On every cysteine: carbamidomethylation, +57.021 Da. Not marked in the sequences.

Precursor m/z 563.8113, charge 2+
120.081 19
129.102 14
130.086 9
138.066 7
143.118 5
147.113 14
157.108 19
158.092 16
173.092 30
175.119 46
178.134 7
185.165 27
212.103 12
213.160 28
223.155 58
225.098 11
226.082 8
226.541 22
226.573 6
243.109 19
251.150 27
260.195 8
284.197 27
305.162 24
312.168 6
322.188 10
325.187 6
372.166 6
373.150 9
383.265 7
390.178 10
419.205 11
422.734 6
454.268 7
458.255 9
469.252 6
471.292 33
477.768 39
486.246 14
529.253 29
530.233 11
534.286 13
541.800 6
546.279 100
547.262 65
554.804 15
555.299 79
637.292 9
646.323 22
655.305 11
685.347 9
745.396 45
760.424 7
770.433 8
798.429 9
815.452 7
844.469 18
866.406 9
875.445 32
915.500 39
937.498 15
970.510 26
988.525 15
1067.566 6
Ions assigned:
y2 +PG	173.092
y7	745.396
y9 +PQ	970.510
b6	685.347
b7 +I	798.429
b8++ +R	477.768
y3-NH3	312.168
b8-NH3	937.498
b8-NH3++	469.252
a7	770.433
precursor-H2O++	554.804
precursor-NH3++	555.299
Match: RPQMATIRPG (prob. 0.99)
Formula: C47H83N17O13S
Monoisotopic mass: 1125.6077 Da
Cleavages seen: 5 of 9
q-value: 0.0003
From protein: Electron transfer flavoprotein, alpha subunit (Ferpe_1162, H9UCL8)
Measured neutral mass: 1125.608 Da
Specificity: one end was not made by the enzyme
Order not fixed by the main ion series: P2-Q3, M4-T6, P9-G10

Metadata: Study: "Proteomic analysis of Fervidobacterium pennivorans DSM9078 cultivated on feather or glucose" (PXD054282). Sample from Fervidobacterium pennivorans DSM 9078. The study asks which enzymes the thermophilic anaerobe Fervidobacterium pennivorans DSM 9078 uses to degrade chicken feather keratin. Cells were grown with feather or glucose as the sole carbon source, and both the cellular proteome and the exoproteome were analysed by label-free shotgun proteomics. The sample: strain: DSM 9078; genome: CP003260. Enzymatic digestion was performed using trypsin. The data come from Orbitrap Exploris 480.